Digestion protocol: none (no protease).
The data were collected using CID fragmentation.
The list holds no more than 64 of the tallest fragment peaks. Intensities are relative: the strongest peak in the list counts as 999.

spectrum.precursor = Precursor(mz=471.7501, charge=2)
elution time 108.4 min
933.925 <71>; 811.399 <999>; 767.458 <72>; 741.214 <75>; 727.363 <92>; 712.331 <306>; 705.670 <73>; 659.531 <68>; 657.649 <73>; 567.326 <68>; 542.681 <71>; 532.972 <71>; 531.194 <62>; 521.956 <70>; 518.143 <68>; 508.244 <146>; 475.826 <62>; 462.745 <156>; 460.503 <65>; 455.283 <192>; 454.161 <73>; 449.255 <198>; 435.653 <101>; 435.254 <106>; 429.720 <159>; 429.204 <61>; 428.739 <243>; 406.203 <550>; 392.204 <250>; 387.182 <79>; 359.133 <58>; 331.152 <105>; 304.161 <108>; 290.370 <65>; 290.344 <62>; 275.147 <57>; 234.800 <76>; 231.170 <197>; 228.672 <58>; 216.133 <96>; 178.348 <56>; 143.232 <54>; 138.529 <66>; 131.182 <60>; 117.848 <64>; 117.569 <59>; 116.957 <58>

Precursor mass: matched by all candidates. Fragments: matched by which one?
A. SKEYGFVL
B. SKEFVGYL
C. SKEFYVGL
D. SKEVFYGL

It's A: SKEYGFVL. Count the b and y ions that match: 8 for A, 4 for B, 4 for C and 4 for D.

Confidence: fairly high
Peaks accounted for:
231.17 → y2
435.25 → y4
727.36 → y6
216.13 → b2
508.24 → b4
712.33 → b6
811.40 → b7
406.20 → b7++
462.75 → precursor-H2O++